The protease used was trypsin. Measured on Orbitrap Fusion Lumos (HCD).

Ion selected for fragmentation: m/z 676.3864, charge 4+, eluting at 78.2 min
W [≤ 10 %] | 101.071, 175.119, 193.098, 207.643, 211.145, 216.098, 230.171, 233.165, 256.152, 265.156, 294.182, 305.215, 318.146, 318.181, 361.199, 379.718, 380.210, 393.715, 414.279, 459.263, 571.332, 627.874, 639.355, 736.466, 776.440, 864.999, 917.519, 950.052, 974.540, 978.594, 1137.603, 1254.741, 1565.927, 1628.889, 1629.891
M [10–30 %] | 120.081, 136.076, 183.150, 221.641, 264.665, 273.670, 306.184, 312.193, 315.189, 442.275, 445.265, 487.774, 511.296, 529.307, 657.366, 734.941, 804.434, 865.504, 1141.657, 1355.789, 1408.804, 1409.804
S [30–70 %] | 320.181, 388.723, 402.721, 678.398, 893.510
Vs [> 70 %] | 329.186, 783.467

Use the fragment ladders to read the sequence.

The neutral mass calculated from the precursor m/z 676.3864 and charge 4+ is 2701.516 Da.

In the y series, reading runs from the C-terminus and begins at water plus a proton (19.018):
y1 175.119: +156.101 = R
y3 736.466: +561.347 = perhaps E + K(+304.21) (order unknown)
y4 865.504: +129.038 = E
y5 978.594: +113.090 = L/I
y6 1141.657: +163.063 = Y
y7 1254.741: +113.084 = L/I
y8 1355.789: +101.048 = T
y10 1565.927: +210.138 = perhaps L/I + P (order unknown)
Whole peptide (MH+) minus the last y ion: 1136.60 = residues not identified by this step

Take a proton (1.007) as the start and read the b series from the N-terminus:
b1 442.275: +441.268 = H with the terminal +304.21
b2 529.307: +87.032 = S
b3 657.366: +128.059 = Q
b4 804.434: +147.068 = F
b5 917.519: +113.085 = L/I
b6 974.540: +57.021 = G
b7 1137.603: +163.063 = Y

That gives (+304.21)-HSQFLGY{210.138}TLYLE{561.347}R; these steps do not settle the rest. I and L are not distinguished.

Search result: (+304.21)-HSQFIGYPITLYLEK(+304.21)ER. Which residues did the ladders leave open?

The gap of 210.138 is PI, calculated 210.137.
The gap of 561.347 is K(+304.21)E, calculated 561.345.
Its calculated mass is 2701.509 Da, and the precursor gives 2701.516.

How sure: 99%
Peaks accounted for: 175.119 y(1), 736.466 y(3), 865.504 y(4), 978.594 y(5), 1141.657 y(6), 571.332 y(6)^2+, 1254.741 y(7), 627.874 y(7)^2+, 1355.789 y(8), 678.398 y(8)^2+, 734.941 y(9)^2+, 1565.927 y(10), 783.467 y(10)^2+, 864.999 y(11)^2+, 893.510 y(12)^2+, 950.052 y(13)^2+, 442.275 b(1), 221.641 b(1)^2+, 529.307 b(2), 265.156 b(2)^2+, 657.366 b(3), 329.186 b(3)^2+, 804.434 b(4), 402.721 b(4)^2+, 917.519 b(5), 459.263 b(5)^2+, 974.540 b(6), 487.774 b(6)^2+, 1137.603 b(7), 511.296 b(2)-H2O, 256.152 b(2)-H2O^2+, 639.355 b(3)-H2O, 320.181 b(3)-H2O^2+, 393.715 b(4)-H2O^2+, 414.279 a(1), 776.440 a(4), 183.150 int. PI-CO, 211.145 int. PI, 216.098 int. SQ, 294.182 int. PIT-H2O, 312.193 int. PIT, 318.146 int. GYP, 318.181 int. FIG, 101.071 immonium Q, 120.081 immonium F, 136.076 immonium Y, 305.215 whole tag